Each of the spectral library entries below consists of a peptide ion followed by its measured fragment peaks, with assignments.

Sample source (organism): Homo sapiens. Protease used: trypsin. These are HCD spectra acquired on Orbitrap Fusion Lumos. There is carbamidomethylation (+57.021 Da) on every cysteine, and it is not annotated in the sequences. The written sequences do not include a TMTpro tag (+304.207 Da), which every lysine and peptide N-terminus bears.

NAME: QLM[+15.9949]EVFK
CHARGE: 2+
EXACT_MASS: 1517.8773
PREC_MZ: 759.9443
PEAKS
120.081=6 = F immonium
136.075=6
175.119=7
178.166=6
178.325=12
212.102=6
230.170=32
232.176=18
233.180=20
305.214=41 = intact tag
322.241=7
323.225=8
348.256=9
362.236=11
388.287=10
405.278=29 = a1
418.299=6
433.273=94 = b1
451.320=61 = y1
518.362=23 = a2
541.344=9
542.347=16
546.357=41 = b2
598.388=54 = y2
629.394=30 = b3-CH4SO
657.390=9
684.928=21
692.909=10
693.389=6 = b3
697.456=24 = y3
704.428=6
706.440=6
717.420=6
727.946=100 = parent-CH4SO^2
730.442=9
752.432=8
773.378=6
808.487=8 = y4-H2O
808.897=9
822.434=21 = b4
826.498=22 = y4
829.509=10
857.504=45 = b5-CH4SO
909.535=31 = y5-CH4SO
921.503=9 = b5
973.530=5 = y5
976.574=6
1004.572=23 = b6-CH4SO
1022.617=25 = y6-CH4SO
1086.615=7 = y6
1150.675=11
1214.671=6
1222.707=8
1276.723=10
1292.756=16
1293.750=42
1294.747=82
1297.757=14
1343.725=6
1356.748=10
1357.745=18
1358.745=26
1361.754=8
1363.761=9
How sure: confident, 99%

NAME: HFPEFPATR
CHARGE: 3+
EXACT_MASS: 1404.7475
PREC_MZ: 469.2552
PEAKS
120.080=63 = F immonium
136.075=4
158.092=4 = y1-NH3
169.097=5 = int. PA
169.133=6
175.119=19 = y1
197.128=3
199.107=18 = int. PE-CO
207.643=25
221.640=17 = b1^2
222.631=8 = y4^2
227.102=28 = int. PE
230.170=5
245.128=3 = int. FP
248.193=3
253.639=3
259.139=4 = y2-NH3
270.144=4 = int. PAT
276.166=3 = y2
281.177=4
294.693=4
295.174=7 = b2^2
305.214=14 = intact tag
347.203=7 = y3
369.261=3
374.170=9 = int. FPE
388.287=3
394.224=4
408.222=8 = b4^2
409.216=13 = y7^2
414.278=35 = a1
418.298=4
420.241=2
420.731=4
427.229=14 = y4-NH3
441.270=5
441.287=4
442.273=100 = b1
442.795=4
444.255=63 = y4
451.319=10
489.245=3
491.278=4
502.332=3
506.271=18
516.329=7
561.346=16 = a2
572.871=5
574.297=5 = y5-NH3
588.378=3
589.341=30 = b2
591.323=56 = y5
604.362=6
616.386=3
644.334=14
702.355=9 = y6-H2O
703.430=5
720.365=35 = y6
730.358=3
743.403=8
800.391=2 = y7-NH3
817.417=59 = y7
840.454=14
964.485=6 = y8
How sure: confident, 99%